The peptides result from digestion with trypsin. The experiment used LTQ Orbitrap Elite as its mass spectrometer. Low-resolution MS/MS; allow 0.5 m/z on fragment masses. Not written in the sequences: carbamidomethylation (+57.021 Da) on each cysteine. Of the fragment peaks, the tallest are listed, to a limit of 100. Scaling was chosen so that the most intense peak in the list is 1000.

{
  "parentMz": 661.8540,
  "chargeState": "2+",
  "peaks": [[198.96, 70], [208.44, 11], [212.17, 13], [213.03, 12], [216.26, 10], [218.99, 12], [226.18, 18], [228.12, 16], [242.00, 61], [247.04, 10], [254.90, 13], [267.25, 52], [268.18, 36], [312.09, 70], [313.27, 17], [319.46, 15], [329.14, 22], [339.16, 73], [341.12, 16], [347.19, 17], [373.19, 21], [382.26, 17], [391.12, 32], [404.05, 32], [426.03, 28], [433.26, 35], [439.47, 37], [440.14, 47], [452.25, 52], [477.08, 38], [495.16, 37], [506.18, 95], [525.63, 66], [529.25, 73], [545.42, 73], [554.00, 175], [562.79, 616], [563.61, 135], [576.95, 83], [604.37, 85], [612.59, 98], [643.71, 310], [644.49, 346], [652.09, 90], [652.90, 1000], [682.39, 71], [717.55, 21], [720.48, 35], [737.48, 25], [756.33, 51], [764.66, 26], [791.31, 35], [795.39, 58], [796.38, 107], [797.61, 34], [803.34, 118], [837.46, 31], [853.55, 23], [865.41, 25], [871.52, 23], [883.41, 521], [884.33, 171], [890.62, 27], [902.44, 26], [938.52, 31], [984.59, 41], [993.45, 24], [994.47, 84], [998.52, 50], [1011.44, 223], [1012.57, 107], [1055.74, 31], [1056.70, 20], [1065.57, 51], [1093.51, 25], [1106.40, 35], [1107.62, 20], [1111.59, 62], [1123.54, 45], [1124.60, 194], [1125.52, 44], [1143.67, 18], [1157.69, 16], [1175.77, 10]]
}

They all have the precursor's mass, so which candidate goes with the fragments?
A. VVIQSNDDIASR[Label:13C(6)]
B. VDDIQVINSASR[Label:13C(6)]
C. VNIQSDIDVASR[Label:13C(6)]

A.

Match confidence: 99%
Fragment assignments: 268.18 [y2] | 339.16 [y3] | 440.14 [b4] | 452.25 [y4] | 506.18 [y9++] | 554.00 [y10-H2O++] | 562.79 [y10++] | 612.59 [y11++] | 652.90 [precursor-H2O++] | 682.39 [y6] | 756.33 [b7] | 796.38 [y7] | 865.41 [y8-H2O] | 871.52 [b8] | 883.41 [y8] | 884.33 [y8 iso1] | 984.59 [b9] | 993.45 [y9-H2O] | 994.47 [y9-NH3] | 1011.44 [y9] | 1012.57 [y9 iso1] | 1124.60 [y10]